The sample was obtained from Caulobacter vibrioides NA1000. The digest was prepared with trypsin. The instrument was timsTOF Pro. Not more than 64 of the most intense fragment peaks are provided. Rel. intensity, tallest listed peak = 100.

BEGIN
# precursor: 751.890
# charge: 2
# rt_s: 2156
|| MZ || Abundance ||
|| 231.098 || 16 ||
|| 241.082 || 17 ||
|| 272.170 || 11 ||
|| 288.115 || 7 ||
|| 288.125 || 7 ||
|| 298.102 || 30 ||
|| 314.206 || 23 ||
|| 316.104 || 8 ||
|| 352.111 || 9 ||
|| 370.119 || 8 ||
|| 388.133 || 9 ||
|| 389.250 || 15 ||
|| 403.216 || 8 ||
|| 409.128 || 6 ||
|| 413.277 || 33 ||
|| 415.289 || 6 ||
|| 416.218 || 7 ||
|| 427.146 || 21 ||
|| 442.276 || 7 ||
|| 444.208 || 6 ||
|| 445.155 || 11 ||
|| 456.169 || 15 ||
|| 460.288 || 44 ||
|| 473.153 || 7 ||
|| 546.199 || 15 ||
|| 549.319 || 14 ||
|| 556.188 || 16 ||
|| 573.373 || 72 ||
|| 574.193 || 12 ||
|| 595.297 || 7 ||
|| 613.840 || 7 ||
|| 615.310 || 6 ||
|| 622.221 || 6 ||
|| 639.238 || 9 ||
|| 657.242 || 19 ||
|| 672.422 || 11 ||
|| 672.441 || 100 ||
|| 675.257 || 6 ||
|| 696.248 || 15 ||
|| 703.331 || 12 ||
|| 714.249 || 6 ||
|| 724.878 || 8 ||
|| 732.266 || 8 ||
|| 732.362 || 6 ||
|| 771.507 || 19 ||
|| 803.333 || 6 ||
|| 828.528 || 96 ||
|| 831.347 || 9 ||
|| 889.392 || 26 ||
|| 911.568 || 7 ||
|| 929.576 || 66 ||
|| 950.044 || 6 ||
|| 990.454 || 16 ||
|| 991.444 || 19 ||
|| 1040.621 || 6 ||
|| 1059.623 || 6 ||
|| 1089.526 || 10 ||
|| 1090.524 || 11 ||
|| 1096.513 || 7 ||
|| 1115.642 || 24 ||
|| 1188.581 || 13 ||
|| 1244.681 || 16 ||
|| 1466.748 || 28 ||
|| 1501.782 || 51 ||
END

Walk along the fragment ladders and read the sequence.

Converting the precursor at m/z 751.890 (2+) to neutral mass gives 1501.765 Da.

y ladder as read from the C-terminus, with water plus a proton (19.018) as the base:
y(n) 389.250: +370.232 = unidentified residues
y(n) 460.288: +71.038 = A
y(n) 573.373: +113.085 = L/I
y(n) 672.441: +99.068 = V
y(n) 771.507: +99.066 = V
y(n) 828.528: +57.021 = G
y(n) 929.576: +101.048 = T
y(n) 1115.642: +186.066 = a gap that fits W, or A + D, or E + G (order open)
y(n) 1244.681: +129.039 = E
Delta (MH+ - last y): 258.09 = tentatively E + E

b series, read from the N-terminus, starting from a proton (1.007):
b(n) 388.133: +387.126 = unidentified residues
b(n) 445.155: +57.022 = G
b(n) 574.193: +129.038 = E
b(n) 732.266: +158.073 = a gap that fits A + S, or G + T (order open)
b(n) 831.347: +99.081 = V

These steps get as far as [258.09]EGETGVVLA[370.232], leaving the gaps open. Leu and Ile weigh the same, so both are written L.

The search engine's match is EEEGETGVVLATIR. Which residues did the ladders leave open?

The gap of 258.09 is EE, calculated 258.085.
The gap of 370.232 is TIR, calculated 370.233.
Whole peptide: calculated 1501.762 Da, measured 1501.765.

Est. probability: 99%
Identified fragments:
389.250  y3+
460.288  y4+
573.373  y5+
672.441  y6+
771.507  y7+
828.528  y8+
929.576  y9+
1115.642  y11+
1244.681  y12+
388.133  b3+
445.155  b4+
574.193  b5+
732.266  b7+
831.347  b8+
442.276  y4-H2O+
911.568  y9-H2O+
1040.621  y10-H2O+
549.319  y11-H2O++
613.840  y12-H2O++
241.082  b2-H2O+
370.119  b3-H2O+
427.146  b4-H2O+
556.188  b5-H2O+
657.242  b6-H2O+
714.249  b7-H2O+
1096.513  b11-H2O+
231.098  a2+
546.199  a5+
Likely also present: SLIVVTADYHMPR [z=2] - y2+ 272.170, b3+ 314.206, b4+ 413.277, y5+ 703.331, y7+ 889.392, y10+ 1188.581